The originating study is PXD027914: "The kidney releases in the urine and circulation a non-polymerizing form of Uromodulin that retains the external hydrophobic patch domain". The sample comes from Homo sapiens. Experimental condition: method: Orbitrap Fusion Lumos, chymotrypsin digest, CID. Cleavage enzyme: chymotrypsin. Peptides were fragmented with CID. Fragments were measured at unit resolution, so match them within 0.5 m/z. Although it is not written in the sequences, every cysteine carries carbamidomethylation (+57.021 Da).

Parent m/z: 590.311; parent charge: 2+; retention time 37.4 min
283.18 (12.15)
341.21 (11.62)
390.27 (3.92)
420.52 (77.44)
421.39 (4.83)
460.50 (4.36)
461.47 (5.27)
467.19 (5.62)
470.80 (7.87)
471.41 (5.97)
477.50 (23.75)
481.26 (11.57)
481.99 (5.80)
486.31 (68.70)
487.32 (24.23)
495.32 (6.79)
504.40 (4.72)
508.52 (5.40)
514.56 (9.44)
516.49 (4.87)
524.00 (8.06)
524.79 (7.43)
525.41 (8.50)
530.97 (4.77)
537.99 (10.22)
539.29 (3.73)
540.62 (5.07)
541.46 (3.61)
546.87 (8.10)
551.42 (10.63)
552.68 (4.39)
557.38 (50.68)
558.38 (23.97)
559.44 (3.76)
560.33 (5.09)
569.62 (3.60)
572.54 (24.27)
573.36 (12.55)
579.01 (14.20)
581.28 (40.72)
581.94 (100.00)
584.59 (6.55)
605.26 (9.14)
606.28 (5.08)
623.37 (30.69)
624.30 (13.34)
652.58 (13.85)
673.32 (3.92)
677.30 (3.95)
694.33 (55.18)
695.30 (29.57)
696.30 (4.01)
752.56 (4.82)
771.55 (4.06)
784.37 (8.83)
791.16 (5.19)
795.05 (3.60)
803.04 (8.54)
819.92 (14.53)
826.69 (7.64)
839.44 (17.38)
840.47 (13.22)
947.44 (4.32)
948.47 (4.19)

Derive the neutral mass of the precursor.
Taking the proton mass 1.00728 off the m/z and then multiplying by 2 gives 1178.607 Da.

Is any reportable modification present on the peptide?
Yes. To be listed: cyclisation to pyroglutamate on the N-terminus.

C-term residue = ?
L/I, leucine or isoleucine.

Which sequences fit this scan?
[Gln->pyro-Glu]-QQTPGQAPRTL (0.99)

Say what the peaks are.
y4 = 486.31 | y5 = 557.38 | y8 = 839.44 | y8++ = 420.52 | y9++ = 470.80 | b3 = 341.21 | b5 = 495.32 | b6 = 623.37 | b7 = 694.33 | b9 = 947.44 | y5-H2O = 539.29 | b6-H2O = 605.26 | b7-NH3 = 677.30 | precursor-H2O++ = 581.28 | y4 M+1 = 487.32 | y5 M+1 = 558.38 | b6 M+1 = 624.30 | b7 M+1 = 695.30

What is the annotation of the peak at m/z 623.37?
At m/z 623.37: b6, corresponding to the first 6 residues (QQTPGQ), charge 1+.